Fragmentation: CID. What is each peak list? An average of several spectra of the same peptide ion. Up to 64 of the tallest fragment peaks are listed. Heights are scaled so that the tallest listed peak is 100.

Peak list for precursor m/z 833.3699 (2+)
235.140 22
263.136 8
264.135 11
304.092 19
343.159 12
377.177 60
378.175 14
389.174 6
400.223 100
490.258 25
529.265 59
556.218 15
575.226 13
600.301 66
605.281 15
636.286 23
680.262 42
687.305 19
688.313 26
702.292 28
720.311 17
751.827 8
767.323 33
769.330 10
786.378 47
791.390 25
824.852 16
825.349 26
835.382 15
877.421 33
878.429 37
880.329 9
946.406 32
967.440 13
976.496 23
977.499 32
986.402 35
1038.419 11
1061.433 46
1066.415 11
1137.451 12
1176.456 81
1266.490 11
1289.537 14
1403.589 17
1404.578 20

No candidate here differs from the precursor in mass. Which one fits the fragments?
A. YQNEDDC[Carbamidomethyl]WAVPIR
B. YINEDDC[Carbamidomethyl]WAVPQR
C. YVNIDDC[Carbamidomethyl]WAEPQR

Final answer: C, YVNIDDC[Carbamidomethyl]WAEPQR. Counting the matched b and y ions gives 1 for A, 3 for B and 20 for C.

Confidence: very strong, 99%
What each peak is: 400.223 = y3, 529.265 = y4, 600.301 = y5, 786.378 = y6, 946.406 = y7, 1061.433 = y8, 1176.456 = y9, 1289.537 = y10, 1403.589 = y11, 702.292 = y11^2, 751.827 = y12^2, 263.136 = b2, 377.177 = b3, 490.258 = b4, 605.281 = b5, 720.311 = b6, 880.329 = b7, 1066.415 = b8, 1137.451 = b9, 1266.490 = b10, 235.140 = a2, 1038.419 = a8, 824.852 = prec-NH3^2, 343.159 = NID internal, 378.175 = b3 iso1, 825.349 = prec-NH3^2 iso1, 1404.578 = y11 iso1